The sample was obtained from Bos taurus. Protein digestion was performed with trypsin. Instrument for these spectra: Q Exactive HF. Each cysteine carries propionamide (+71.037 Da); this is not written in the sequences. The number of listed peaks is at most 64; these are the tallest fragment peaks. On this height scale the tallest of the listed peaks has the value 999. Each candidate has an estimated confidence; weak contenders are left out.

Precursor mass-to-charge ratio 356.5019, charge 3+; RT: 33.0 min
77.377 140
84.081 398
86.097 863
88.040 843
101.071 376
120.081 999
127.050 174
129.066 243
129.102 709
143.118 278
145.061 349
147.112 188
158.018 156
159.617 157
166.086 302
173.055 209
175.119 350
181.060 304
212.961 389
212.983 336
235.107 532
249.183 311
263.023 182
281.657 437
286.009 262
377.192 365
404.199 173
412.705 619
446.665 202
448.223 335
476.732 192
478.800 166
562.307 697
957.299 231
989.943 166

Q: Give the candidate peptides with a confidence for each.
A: DGADFGKW(ox)R
Estimated confidence: very likely
Alternative assignments: none close

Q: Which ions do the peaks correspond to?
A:
84.081 → imm K-NH3
88.040 → a1
101.071 → internal GA-CO
120.081 → imm F
129.066 → internal GA
145.061 → a2
173.055 → b2
175.119 → y1
281.657 → y4²⁺
377.192 → y2
412.705 → y6²⁺
448.223 → y7²⁺
476.732 → y8²⁺
562.307 → y4

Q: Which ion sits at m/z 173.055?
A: The signal at m/z 173.055 corresponds to b2, namely the first 2 residues (DG), charge 1+.

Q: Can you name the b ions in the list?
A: b2.

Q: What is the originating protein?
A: Fructose-bisphosphate aldolase B (ALDOB, Q3T0S5), residues 141 to 149.